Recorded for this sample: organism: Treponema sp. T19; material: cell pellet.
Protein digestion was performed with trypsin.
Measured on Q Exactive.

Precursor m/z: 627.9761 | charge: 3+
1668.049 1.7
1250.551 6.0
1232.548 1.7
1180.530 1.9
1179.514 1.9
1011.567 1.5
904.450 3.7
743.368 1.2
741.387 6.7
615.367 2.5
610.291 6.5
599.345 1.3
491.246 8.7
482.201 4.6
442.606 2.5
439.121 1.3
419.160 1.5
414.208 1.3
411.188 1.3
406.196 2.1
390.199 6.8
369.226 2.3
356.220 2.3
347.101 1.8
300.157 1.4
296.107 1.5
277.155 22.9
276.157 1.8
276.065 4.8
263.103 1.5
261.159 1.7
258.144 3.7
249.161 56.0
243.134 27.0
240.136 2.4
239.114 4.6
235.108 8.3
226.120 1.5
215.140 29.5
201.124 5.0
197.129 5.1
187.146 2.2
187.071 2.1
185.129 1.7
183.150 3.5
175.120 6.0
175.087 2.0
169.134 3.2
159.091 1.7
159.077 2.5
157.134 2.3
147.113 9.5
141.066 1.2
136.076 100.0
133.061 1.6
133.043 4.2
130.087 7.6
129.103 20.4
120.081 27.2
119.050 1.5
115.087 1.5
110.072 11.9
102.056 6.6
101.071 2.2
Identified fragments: y1 at 147.11; y2 at 276.16; y3 at 390.20; y4 at 491.25; y6 at 741.39; y7 at 904.45; y9 at 1179.51; y10 at 1250.55; b2 at 277.16; y1-H2O at 129.10; y1-NH3 at 130.09; y2-H2O at 258.14; y5-H2O at 610.29; y10-H2O at 1232.55; a2 at 249.16; int. LA-CO at 157.13; int. AD-CO at 159.08; int. LA at 185.13; int. AD at 187.07; int. LE-CO at 215.14; int. HT at 239.11; int. LE at 243.13; int. DC[+57.0215] at 276.07; int. LAD at 300.16; int. ADC[+57.0215] at 347.10; int. LEL at 356.22; int. YLE at 406.20; int. HTNE at 482.20; imm E at 102.06; imm H at 110.07; imm C(cam) at 133.04; imm Y at 136.08
Putative peptide: IYLELADC[+57.0215]YIHTNEK (high, 99%)
Theoretical neutral mass: 1880.8979 Da; Bond coverage: 9 of 14; Protein match: Tetratricopeptide repeat protein (HMPREF9195_00105, A0AA87NNY9); Position in protein: 345-359; Residues whose order the peaks leave open: I1-Y2, L3-L5, D7-C8, I10-H11